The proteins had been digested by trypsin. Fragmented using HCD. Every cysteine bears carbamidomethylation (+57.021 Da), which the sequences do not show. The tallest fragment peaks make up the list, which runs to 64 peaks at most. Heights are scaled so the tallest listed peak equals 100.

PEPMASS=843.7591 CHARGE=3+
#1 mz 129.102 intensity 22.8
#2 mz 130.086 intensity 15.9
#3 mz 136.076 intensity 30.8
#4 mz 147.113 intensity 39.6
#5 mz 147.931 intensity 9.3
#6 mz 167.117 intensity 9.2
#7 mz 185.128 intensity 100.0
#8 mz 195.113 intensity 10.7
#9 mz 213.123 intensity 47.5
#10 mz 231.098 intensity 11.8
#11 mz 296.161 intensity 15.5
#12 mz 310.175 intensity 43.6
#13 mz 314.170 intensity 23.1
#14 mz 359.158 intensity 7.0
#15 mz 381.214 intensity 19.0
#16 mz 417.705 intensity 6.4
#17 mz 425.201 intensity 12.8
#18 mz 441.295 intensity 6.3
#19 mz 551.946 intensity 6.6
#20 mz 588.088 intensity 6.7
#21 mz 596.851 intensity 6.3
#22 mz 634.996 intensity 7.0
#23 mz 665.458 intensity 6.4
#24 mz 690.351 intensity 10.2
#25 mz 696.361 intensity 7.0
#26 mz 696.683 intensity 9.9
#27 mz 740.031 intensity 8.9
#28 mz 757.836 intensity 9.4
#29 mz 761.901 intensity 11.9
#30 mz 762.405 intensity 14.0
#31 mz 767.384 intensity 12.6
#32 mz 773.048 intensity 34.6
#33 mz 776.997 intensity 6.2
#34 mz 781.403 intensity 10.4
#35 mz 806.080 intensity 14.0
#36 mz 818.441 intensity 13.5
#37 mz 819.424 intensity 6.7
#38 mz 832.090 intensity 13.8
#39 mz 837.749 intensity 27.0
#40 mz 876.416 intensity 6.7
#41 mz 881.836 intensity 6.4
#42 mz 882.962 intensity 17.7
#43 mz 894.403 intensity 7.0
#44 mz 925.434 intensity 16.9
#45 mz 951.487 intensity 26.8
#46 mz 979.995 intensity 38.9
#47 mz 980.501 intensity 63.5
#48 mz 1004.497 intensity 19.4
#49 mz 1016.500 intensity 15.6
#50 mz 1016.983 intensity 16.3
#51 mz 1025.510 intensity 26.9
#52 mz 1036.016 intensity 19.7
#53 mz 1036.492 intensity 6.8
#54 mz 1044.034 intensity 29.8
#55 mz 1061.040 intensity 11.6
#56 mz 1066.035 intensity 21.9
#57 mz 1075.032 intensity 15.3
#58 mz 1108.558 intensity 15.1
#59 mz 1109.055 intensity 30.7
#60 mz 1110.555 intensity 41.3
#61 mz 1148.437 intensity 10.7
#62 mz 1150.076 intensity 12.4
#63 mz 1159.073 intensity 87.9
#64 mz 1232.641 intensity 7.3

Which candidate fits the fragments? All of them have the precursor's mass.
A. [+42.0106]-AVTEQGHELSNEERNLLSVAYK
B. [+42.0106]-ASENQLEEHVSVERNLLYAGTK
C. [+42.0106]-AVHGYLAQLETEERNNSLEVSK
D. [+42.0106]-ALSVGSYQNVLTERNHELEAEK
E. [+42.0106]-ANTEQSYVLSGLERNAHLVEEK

Candidate A: [+42.0106]-AVTEQGHELSNEERNLLSVAYK. Tally of matched b and y ions: 18 for A, 1 for B, 4 for C, 3 for D and 1 for E.

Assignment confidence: secure
Ion assignments:
ion	m/z
y1-H2O+	129.102
y1-NH3+	130.086
imm(Y)	136.076
y1+	147.113
a2+	185.128
b2-H2O+	195.113
b2+	213.123
internal-TE	231.098
b3-H2O+	296.161
y2+	310.175
b3+	314.170
internal-TEQ	359.158
y3+	381.214
b4-H2O+	425.201
y13++	761.901
y13++ M+1	762.405
y20+++	773.048
y21+++	806.080
y14++	818.441
parent-H2O+++	837.749
y15++	882.962
b8+	894.403
b16++	925.434
y16++	951.487
y17++	979.995
y17++ M+1	980.501
b18-H2O++	1016.500
b18-NH3++	1016.983
b18++	1025.510
y18++	1044.034
b19-H2O++	1066.035
b19++	1075.032
y19++	1108.558
y19++ M+1	1109.055
b20++	1110.555
y20-H2O++	1150.076
y20++	1159.073